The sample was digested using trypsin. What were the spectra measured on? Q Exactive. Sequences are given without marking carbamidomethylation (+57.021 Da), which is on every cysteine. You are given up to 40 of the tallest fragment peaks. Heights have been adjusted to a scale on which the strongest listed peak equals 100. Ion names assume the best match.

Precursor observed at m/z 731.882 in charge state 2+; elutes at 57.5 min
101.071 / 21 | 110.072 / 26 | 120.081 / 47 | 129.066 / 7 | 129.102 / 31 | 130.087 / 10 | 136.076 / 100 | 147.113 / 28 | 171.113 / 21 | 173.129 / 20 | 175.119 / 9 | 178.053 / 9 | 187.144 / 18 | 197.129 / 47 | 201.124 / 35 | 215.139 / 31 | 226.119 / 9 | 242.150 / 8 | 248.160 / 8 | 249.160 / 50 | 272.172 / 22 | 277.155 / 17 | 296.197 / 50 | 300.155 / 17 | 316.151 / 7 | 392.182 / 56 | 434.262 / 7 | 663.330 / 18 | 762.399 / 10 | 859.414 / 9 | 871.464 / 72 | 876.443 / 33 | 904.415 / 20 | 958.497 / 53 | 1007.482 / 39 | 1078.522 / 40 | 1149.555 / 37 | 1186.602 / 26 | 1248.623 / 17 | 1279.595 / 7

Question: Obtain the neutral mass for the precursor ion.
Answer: The calculation (m/z − 1.00728) × 2 returns 1461.749 Da.

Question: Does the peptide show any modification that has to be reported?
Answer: No, nothing to report.

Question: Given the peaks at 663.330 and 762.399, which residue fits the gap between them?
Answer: Taking the difference yields 99.069, in agreement with valine (V), residue mass 99.068.

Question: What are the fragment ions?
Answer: 147.113 y1, 248.160 y2, 434.262 y4, 663.330 y6, 762.399 y7, 876.443 y8, 1007.482 y9, 1078.522 y10, 1149.555 y11, 1248.623 y12, 215.139 b2, 129.102 y1-18, 130.087 y1-17, 859.414 y8-17, 197.129 b2-18, 296.197 b3-18, 187.144 a2, 242.150 internal VAA

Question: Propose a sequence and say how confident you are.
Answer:
#1 LTVAAMNVNDSVTK	99%

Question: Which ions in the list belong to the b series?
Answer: b2.

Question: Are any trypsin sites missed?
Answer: No site was missed.

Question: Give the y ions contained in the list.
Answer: y1, y2, y4, y6, y7, y8, y9, y10, y11 and y12.